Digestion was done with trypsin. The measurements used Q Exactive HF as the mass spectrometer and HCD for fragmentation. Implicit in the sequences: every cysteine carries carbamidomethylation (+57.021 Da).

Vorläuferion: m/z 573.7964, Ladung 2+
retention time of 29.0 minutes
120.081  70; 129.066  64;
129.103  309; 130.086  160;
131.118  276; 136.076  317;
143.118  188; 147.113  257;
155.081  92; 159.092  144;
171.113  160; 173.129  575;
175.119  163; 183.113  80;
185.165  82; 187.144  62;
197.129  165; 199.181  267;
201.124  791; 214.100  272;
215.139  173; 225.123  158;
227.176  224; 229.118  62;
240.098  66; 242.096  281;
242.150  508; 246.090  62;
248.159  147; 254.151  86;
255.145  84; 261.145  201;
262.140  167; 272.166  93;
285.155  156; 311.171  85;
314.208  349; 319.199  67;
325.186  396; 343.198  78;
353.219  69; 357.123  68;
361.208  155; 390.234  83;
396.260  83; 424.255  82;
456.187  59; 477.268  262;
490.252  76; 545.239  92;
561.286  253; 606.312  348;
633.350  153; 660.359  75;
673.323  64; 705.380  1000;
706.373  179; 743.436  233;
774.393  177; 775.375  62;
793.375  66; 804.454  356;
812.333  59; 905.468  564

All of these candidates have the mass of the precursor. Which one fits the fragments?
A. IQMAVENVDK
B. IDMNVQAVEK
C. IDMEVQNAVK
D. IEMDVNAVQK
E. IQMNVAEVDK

Final answer: E, IQMNVAEVDK.

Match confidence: confident, 99%
Labelled peaks: 129.10 = y1-H2O, 130.09 = y1-NH3, 147.11 = y1, 225.12 = b2-NH3, 242.15 = b2, 262.14 = y2, 343.20 = y3-H2O, 361.21 = y3, 490.25 = y4, 561.29 = y5, 660.36 = y6, 774.39 = y7